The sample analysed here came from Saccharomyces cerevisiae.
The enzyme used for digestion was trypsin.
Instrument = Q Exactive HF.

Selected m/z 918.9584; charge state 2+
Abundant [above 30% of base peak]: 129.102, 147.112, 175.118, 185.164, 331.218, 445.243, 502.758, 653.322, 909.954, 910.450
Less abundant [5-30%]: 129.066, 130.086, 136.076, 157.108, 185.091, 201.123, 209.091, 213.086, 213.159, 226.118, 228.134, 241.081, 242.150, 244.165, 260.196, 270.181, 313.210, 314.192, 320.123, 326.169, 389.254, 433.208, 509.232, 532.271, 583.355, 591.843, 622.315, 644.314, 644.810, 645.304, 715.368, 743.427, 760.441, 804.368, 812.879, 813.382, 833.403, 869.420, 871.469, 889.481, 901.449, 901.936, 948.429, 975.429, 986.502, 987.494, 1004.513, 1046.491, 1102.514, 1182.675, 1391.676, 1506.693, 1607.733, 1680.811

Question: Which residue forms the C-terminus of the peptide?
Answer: Arginine (R).

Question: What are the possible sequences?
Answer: VIGFDSVDDESKVDRR - 0.99

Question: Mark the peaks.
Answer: 157.108 (y(1)-H2O) | 175.118 (y(1)) | 185.164 (a(2)) | 213.159 (b(2)) | 270.181 (b(3)) | 313.210 (y(2)-H2O) | 314.192 (y(2)-NH3) | 320.123 (internal GFD) | 331.218 (y(2)) | 433.208 (internal IGFD) | 502.758 (y(8)++) | 532.271 (b(5)) | 644.314 (y(11)-H2O++) | 644.810 (y(11)-NH3++) | 653.322 (y(11)++) | 760.441 (y(6)) | 804.368 (y(14)-NH3++) | 812.879 (y(14)++) | 813.382 (y(14)++ iso1) | 833.403 (b(8)) | 869.420 (y(15)++) | 871.469 (y(7)-H2O) | 889.481 (y(7)) | 909.954 (precursor-H2O++) | 910.450 (precursor-NH3++) | 948.429 (b(9)) | 986.502 (y(8)-H2O) | 1004.513 (y(8)) | 1102.514 (y(9)-NH3) | 1391.676 (b(13)) | 1506.693 (b(14)) | 1607.733 (y(14)-NH3)